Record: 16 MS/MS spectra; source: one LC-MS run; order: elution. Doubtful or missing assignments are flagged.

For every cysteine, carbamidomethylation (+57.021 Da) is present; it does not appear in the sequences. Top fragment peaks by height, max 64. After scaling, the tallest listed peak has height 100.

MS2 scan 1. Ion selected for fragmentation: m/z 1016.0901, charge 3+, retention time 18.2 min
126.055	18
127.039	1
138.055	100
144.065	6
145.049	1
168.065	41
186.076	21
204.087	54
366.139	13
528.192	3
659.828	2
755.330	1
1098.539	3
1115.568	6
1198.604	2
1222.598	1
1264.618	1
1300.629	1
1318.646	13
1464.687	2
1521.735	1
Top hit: not identified

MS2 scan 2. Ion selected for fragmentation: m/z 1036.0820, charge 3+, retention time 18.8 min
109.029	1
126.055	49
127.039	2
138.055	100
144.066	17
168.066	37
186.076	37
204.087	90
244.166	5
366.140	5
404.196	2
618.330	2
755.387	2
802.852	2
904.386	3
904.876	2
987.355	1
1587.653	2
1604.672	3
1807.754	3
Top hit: GSCNTESN[Glycan:HexNAc5Hex3]HTLCPK [highly likely]
Theoretical neutral mass: 3105.2272 Da | Cleavages seen: 4 of 13 | Organism: Mus musculus
Fragment assignments:
- y2, 244.17
- y3, 404.20
- y5, 618.33
- y6, 755.39
- b9, 987.36
- HexNAc fragment, 138.06
- HexNAc fragment, 144.07
- HexNAc-2H2O, 168.07
- HexNAc-H2O, 186.08
- HexNAc, 204.09
- HexHexNAc, 366.14
- Y1^2+, 904.39
- Y0, 1604.67
- Y1, 1807.75

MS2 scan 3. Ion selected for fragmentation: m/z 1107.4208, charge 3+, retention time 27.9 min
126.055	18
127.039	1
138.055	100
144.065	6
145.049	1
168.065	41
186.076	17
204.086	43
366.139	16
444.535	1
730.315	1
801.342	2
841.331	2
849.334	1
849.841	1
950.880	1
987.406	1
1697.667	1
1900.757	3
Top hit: SVYN[Glycan:HexNAc4Hex5]CSGEACSGHNR [highly likely]
Theoretical neutral mass: 3319.2498 Da | Cleavages seen: 3 of 14 | Organism: Mus musculus
Fragment assignments:
- y6, 730.32
- y7, 801.34
- y9, 987.41
- HexNAc fragment, 138.06
- HexNAc fragment, 144.07
- HexNAc-2H2O, 168.07
- HexNAc-H2O, 186.08
- HexNAc, 204.09
- HexHexNAc, 366.14
- Y0^2+, 849.33
- Y1^2+, 950.88
- Y0, 1697.67
- Y1, 1900.76
- Y0^2+ isotope, 849.84

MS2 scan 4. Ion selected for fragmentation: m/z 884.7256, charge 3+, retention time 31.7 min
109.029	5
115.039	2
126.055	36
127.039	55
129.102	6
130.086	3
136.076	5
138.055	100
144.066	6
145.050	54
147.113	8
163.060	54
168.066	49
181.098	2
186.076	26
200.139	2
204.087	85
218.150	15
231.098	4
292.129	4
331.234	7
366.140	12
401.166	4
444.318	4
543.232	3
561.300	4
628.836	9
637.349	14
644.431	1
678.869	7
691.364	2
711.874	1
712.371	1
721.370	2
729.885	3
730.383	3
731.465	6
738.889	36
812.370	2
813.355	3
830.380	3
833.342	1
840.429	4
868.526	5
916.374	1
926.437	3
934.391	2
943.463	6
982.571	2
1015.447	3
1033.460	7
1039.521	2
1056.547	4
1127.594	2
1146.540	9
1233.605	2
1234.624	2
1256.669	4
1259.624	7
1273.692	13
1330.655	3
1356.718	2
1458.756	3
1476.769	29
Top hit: YQN[Glycan:HexNAc2Hex6]HSTVIIAK [highly likely]
Theoretical neutral mass: 2651.1583 Da | Cleavages seen: 8 of 10 | Organism: Mus musculus
Fragment assignments:
- y1, 147.11
- y2, 218.15
- y3, 331.23
- y4, 444.32
- y6, 644.43
- y7, 731.47
- y8, 868.53
- y9, 982.57
- b2, 292.13
- b4, 543.23
- b7, 830.38
- b8, 943.46
- b9, 1056.55
- b10, 1127.59
- y1-H2O, 129.10
- y1-NH3, 130.09
- y2-H2O, 200.14
- b7-H2O, 812.37
- b7-NH3, 813.36
- b8-NH3, 926.44
- b9-NH3, 1039.52
- HexNAc fragment, 138.06
- HexNAc fragment, 144.07
- HexNAc-2H2O, 168.07
- HexNAc-H2O, 186.08
- HexNAc, 204.09
- HexHexNAc, 366.14
- Y0^2+, 637.35
- Y1^2+, 738.89
- Y2^2+, 840.43
- Y0, 1273.69
- Y1, 1476.77
- imm. Y, 136.08

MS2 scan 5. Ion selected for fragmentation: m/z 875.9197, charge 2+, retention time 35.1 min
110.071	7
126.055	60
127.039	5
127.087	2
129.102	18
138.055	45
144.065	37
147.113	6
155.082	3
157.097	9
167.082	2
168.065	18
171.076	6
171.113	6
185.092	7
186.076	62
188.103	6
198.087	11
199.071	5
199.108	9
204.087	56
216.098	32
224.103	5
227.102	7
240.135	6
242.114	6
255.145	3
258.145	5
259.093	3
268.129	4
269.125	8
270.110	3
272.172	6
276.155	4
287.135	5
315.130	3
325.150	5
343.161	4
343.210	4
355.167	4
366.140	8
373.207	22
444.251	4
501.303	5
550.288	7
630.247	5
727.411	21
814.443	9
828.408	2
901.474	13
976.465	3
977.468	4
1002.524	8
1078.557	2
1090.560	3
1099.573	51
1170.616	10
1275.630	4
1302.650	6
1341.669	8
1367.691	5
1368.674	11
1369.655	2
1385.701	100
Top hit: NTAPTSSPSVTAPR with O-linked sugar of composition HexNAc1Hex1 (+365.132 Da); the site is not settled [highly likely]
Fragment assignments:
- y2, 272.17
- y3, 343.21
- y7, 727.41
- y8, 814.44
- y9, 901.47
- y10, 1002.52
- y11, 1099.57
- y11^2+, 550.29
- y12, 1170.62
- b2, 216.10
- b3, 287.14
- y2-NH3, 255.15
- b2-H2O, 198.09
- b2-NH3, 199.07
- b3-H2O, 269.13
- b3-NH3, 270.11
- a2, 188.10
- HexNAc fragment, 138.06
- HexNAc fragment, 144.07
- HexNAc-2H2O, 168.07
- HexNAc-H2O, 186.08
- HexNAc, 204.09
- HexHexNAc, 366.14
- Y0, 1385.70
- internal SP-CO, 157.10
- internal SP-H2O, 167.08
- internal PT-CO, 171.11
- internal SP, 185.09
- internal PT, 199.11

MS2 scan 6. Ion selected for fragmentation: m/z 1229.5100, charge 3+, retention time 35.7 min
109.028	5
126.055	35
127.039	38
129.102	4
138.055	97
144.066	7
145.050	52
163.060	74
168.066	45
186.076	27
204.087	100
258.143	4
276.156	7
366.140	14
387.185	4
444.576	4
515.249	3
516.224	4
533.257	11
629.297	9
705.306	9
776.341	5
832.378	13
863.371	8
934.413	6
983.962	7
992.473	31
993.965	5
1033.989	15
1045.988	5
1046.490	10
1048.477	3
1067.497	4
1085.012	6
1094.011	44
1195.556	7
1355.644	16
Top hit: NGTRAEPPLNASAGDQEEK with an N-glycan of composition HexNAc2Hex8 (+1702.581 Da); the site is not settled [highly likely]
Fragment assignments:
- y2, 276.16
- y4, 533.26
- y6, 705.31
- y7, 776.34
- y8, 863.37
- y9, 934.41
- y13, 1355.64
- b6, 629.30
- y1-H2O, 129.10
- y2-H2O, 258.14
- y3-H2O, 387.19
- y4-H2O, 515.25
- HexNAc fragment, 138.06
- HexNAc fragment, 144.07
- HexNAc-2H2O, 168.07
- HexNAc-H2O, 186.08
- HexNAc, 204.09
- HexHexNAc, 366.14
- Y0^2+, 992.47
- Y1^2+, 1094.01
- Y2^2+, 1195.56

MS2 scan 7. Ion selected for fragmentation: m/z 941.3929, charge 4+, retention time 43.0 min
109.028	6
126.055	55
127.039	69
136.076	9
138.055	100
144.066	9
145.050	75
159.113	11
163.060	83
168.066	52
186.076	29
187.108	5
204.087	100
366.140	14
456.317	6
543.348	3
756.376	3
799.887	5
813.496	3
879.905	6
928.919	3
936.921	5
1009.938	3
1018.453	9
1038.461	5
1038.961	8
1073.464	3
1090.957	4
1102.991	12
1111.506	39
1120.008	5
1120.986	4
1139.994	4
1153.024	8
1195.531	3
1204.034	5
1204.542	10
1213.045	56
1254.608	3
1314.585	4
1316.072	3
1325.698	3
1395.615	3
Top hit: SVYNCSGEACSGHNRSPLVK with an N-glycan of composition HexNAc2Hex7 (+1540.529 Da) (unlocalised) [highly likely]
Fragment assignments:
- y4, 456.32
- y5, 543.35
- y7, 813.50
- y12, 1325.70
- y14^2+, 756.38
- y15^2+, 799.89
- y16^2+, 879.91
- y17^2+, 936.92
- y18^2+, 1018.45
- b2, 187.11
- b19^2+, 1038.46
- y18-NH3^2+, 1009.94
- a2, 159.11
- HexNAc fragment, 138.06
- HexNAc fragment, 144.07
- HexNAc-2H2O, 168.07
- HexNAc-H2O, 186.08
- HexNAc, 204.09
- HexHexNAc, 366.14
- Y0^2+, 1111.51
- Y1^2+, 1213.05
- Y2^2+, 1314.59
- Y3^2+, 1395.62
- imm. Y, 136.08
- b19^2+ isotope, 1038.96

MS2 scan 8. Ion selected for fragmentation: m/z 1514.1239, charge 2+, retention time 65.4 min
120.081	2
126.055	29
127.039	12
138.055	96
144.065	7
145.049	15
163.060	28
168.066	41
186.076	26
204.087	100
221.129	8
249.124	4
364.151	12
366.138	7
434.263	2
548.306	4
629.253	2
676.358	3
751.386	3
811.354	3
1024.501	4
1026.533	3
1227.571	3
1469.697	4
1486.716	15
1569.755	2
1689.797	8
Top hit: TFDVSNFQN[Glycan:HexNAc2Hex7]SSIK [highly likely]
Theoretical neutral mass: 3026.2385 Da | Cleavages seen: 6 of 12 | Organism: Mus musculus
Fragment assignments:
- y4, 434.26
- y5, 548.31
- y6, 676.36
- y9, 1024.50
- b2, 249.12
- b3, 364.15
- b7, 811.35
- a2, 221.13
- HexNAc fragment, 138.06
- HexNAc fragment, 144.07
- HexNAc-2H2O, 168.07
- HexNAc-H2O, 186.08
- HexNAc, 204.09
- HexHexNAc, 366.14
- Y0, 1486.72
- Y1, 1689.80
- imm. F, 120.08

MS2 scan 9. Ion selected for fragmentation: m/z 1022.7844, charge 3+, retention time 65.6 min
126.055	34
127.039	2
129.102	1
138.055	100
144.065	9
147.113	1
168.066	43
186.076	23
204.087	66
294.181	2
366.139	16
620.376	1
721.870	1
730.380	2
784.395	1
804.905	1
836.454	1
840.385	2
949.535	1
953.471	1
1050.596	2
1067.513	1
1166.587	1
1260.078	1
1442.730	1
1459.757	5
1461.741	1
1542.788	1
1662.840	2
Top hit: NGTHTLTDINVFK, glycosylated (about 1607 Da of glycan, composition uncertain) [highly likely]
Fragment assignments:
- y1, 147.11
- y2, 294.18
- y5, 620.38
- y7, 836.45
- y8, 949.54
- y9, 1050.60
- b8, 840.39
- b9, 953.47
- b10, 1067.51
- b11, 1166.59
- y1-H2O, 129.10
- HexNAc fragment, 138.06
- HexNAc fragment, 144.07
- HexNAc-2H2O, 168.07
- HexNAc-H2O, 186.08
- HexNAc, 204.09
- HexHexNAc, 366.14
- Y0^2+, 730.38
- Y0, 1459.76
- Y1, 1662.84

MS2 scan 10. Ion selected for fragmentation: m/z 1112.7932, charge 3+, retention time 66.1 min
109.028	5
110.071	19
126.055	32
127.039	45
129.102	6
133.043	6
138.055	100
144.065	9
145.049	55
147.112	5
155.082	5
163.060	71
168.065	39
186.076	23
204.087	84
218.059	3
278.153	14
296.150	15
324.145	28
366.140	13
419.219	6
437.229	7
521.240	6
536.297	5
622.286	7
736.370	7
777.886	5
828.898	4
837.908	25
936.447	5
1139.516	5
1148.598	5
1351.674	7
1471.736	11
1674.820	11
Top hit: HWLVSN[Glycan:HexNAc2Hex9]ITGADMK [highly likely]
Theoretical neutral mass: 3335.3631 Da | Cleavages seen: 7 of 12 | Organism: Mus musculus
Fragment assignments:
- y1, 147.11
- y2, 278.15
- y5, 521.24
- y6, 622.29
- y9, 936.45
- y11, 1148.60
- b2, 324.15
- b3, 437.23
- b4, 536.30
- y1-H2O, 129.10
- b3-H2O, 419.22
- a2, 296.15
- HexNAc fragment, 138.06
- HexNAc fragment, 144.07
- HexNAc-2H2O, 168.07
- HexNAc-H2O, 186.08
- HexNAc, 204.09
- HexHexNAc, 366.14
- Y0^2+, 736.37
- Y1^2+, 837.91
- Y0, 1471.74
- Y1, 1674.82
- imm. H, 110.07

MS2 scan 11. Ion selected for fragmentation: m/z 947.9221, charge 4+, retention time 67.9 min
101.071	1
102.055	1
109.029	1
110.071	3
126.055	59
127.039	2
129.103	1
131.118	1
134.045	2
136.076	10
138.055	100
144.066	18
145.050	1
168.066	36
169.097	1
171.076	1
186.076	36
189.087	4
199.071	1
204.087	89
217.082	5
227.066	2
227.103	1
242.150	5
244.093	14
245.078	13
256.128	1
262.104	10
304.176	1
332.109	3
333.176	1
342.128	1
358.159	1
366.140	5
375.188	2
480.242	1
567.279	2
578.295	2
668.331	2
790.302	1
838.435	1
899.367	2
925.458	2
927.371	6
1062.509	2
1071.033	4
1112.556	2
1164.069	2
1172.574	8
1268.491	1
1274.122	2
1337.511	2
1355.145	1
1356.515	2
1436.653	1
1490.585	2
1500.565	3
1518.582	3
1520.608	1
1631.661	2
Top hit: FRHHFYTNISGLTSFGEK plus an N-glycan near 1648 Da; its composition is open [highly likely]
Fragment assignments:
- y3, 333.18
- y4, 480.24
- y5, 567.28
- y6, 668.33
- y8, 838.44
- y9, 925.46
- b2, 304.18
- b4, 578.30
- y1-H2O, 129.10
- HexNAc fragment, 138.06
- HexNAc fragment, 144.07
- HexNAc-2H2O, 168.07
- HexNAc-H2O, 186.08
- HexNAc, 204.09
- HexHexNAc, 366.14
- Y0^2+, 1071.03
- Y1^2+, 1172.57
- Y2^2+, 1274.12
- Y3^2+, 1355.15
- internal TS-H2O, 171.08
- internal TS, 189.09
- imm. E, 102.06
- imm. H, 110.07
- imm. Y, 136.08

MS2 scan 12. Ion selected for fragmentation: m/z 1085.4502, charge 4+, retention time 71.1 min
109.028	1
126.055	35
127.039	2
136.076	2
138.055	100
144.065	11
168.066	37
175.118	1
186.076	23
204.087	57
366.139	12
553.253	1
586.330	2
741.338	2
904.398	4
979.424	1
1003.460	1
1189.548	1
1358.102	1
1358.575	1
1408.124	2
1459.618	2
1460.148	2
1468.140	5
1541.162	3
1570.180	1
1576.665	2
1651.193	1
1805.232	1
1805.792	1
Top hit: RVNSSHLSCDENGSWVYSTFCAR plus an N-glycan of composition HexNAc4Hex4Fuc1 (+1606.587 Da), site not determined [highly likely]
Fragment assignments:
- y1, 175.12
- y4, 553.25
- y6, 741.34
- y7, 904.40
- y8, 1003.46
- y9, 1189.55
- y13, 1576.67
- HexNAc fragment, 138.06
- HexNAc fragment, 144.07
- HexNAc-2H2O, 168.07
- HexNAc-H2O, 186.08
- HexNAc, 204.09
- HexHexNAc, 366.14
- Y1^2+, 1468.14
- Y1+Fuc^2+, 1541.16
- imm. Y, 136.08

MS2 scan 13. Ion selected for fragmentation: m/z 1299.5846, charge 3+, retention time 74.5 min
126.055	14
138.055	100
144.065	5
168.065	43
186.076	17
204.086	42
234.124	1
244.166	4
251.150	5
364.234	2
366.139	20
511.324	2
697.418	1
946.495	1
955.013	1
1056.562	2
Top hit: unidentified

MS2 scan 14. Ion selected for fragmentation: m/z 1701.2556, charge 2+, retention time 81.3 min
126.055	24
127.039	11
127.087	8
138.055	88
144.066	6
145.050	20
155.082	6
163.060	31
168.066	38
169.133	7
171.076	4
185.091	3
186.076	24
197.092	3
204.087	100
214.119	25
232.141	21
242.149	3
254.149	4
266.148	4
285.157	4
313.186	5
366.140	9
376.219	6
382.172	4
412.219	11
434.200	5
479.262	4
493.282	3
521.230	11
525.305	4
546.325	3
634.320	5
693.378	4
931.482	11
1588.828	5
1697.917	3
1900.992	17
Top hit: VNVPSVQILN[Glycan:HexNAc2Hex8]LSSDGR isolated at M+1 [highly likely]
Theoretical neutral mass: 3399.4921 Da | Cleavages seen: 6 of 15 | Organism: Mus musculus
Fragment assignments:
- y2, 232.14
- y4, 434.20
- y5, 521.23
- y6, 634.32
- y13^2+, 693.38
- b2, 214.12
- b3, 313.19
- b2-NH3, 197.09
- b5-H2O, 479.26
- HexNAc fragment, 138.06
- HexNAc fragment, 144.07
- HexNAc-2H2O, 168.07
- HexNAc-H2O, 186.08
- HexNAc, 204.09
- HexHexNAc, 366.14
- Y0, 1697.92
- Y1, 1900.99
- internal PS, 185.09
- internal QI, 242.15
- internal PSVQ, 412.22
- internal PSVQI, 525.31

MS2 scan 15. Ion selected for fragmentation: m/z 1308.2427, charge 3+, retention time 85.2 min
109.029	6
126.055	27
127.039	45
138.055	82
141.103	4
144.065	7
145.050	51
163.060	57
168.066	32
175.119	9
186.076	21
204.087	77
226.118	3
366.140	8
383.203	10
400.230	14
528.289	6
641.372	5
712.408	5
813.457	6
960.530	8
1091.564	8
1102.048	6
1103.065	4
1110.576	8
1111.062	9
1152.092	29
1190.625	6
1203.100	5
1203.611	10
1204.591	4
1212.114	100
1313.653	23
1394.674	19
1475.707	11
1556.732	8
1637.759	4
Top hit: APPRN[Glycan:HexNAc2Hex8]YSMIVMFTALQPQR [highly likely]
Theoretical neutral mass: 3921.7157 Da | Cleavages seen: 9 of 18 | Organism: Mus musculus
Fragment assignments:
- y1, 175.12
- y3, 400.23
- y4, 528.29
- y5, 641.37
- y6, 712.41
- y7, 813.46
- y8, 960.53
- y9, 1091.56
- y10, 1190.63
- y3-NH3, 383.20
- a2, 141.10
- HexNAc fragment, 138.06
- HexNAc fragment, 144.07
- HexNAc-2H2O, 168.07
- HexNAc-H2O, 186.08
- HexNAc, 204.09
- HexHexNAc, 366.14
- Y0^2+, 1110.58
- Y1^2+, 1212.11
- Y2^2+, 1313.65
- Y3^2+, 1394.67
- Y4^2+, 1475.71
- Y5^2+, 1556.73
- internal QP, 226.12

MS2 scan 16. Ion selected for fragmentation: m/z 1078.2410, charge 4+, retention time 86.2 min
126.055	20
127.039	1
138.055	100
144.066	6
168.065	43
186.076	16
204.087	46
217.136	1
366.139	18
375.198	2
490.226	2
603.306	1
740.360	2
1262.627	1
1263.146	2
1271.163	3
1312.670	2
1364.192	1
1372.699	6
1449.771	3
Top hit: MIENGSLSFLPTLRELHLDNNK with an N-glycan of about 1769 Da, composition not settled [highly likely]
Fragment assignments:
- y3, 375.20
- y4, 490.23
- y5, 603.31
- y6, 740.36
- y12, 1449.77
- a2, 217.14
- HexNAc fragment, 138.06
- HexNAc fragment, 144.07
- HexNAc-2H2O, 168.07
- HexNAc-H2O, 186.08
- HexNAc, 204.09
- HexHexNAc, 366.14
- Y0^2+, 1271.16
- Y1^2+, 1372.70

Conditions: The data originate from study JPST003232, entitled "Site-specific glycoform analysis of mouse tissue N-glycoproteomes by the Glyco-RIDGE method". The sample is from Mus musculus. Sample details: material: testis. Proteolysis: trypsin. Spectrometer: LTQ Orbitrap Velos.